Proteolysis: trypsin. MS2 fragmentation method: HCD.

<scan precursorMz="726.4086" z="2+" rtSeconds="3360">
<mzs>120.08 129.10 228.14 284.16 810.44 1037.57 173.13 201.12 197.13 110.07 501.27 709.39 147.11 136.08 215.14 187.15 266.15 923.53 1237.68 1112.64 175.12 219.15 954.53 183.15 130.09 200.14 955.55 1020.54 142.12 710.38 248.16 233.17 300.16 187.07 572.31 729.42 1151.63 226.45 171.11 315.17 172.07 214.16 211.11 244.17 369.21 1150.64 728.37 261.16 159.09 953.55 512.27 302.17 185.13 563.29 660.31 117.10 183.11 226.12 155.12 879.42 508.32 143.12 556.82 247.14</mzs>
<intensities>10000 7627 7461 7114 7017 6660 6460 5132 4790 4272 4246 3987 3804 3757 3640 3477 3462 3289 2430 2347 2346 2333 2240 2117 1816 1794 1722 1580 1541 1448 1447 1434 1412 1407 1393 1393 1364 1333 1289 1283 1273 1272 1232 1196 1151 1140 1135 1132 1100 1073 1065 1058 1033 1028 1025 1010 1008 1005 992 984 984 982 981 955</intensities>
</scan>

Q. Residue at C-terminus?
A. Lysine, i.e. K.

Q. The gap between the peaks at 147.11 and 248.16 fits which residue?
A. The gap comes to 101.05. The residue that fits is threonine (T), residue mass 101.05.

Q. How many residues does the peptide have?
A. 13 residues long.

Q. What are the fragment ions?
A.
147.11 → y1 +K
248.16 → y2 +T
508.32 → y4 +FL
709.39 → y6 +SN
810.44 → y7 +T
923.53 → y8 +L
1037.57 → y9 +N
1237.68 → y11 +SI
215.14 → b2 +LT
302.17 → b3 +S
129.10 → y1-H2O
130.09 → y1-NH3
1020.54 → y9-NH3
197.13 → b2-H2O
284.16 → b3-H2O
512.27 → b5-NH3
187.15 → a2
173.13 → internal SI-CO
183.11 → internal SI-H2O
200.14 → internal IN-CO
201.12 → internal SI
228.14 → internal IN
233.17 → internal FL-CO
261.16 → internal FL
315.17 → internal SIN
120.08 → imm F

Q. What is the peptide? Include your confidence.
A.
  LTSINLTSNFLTK (confidence 99%)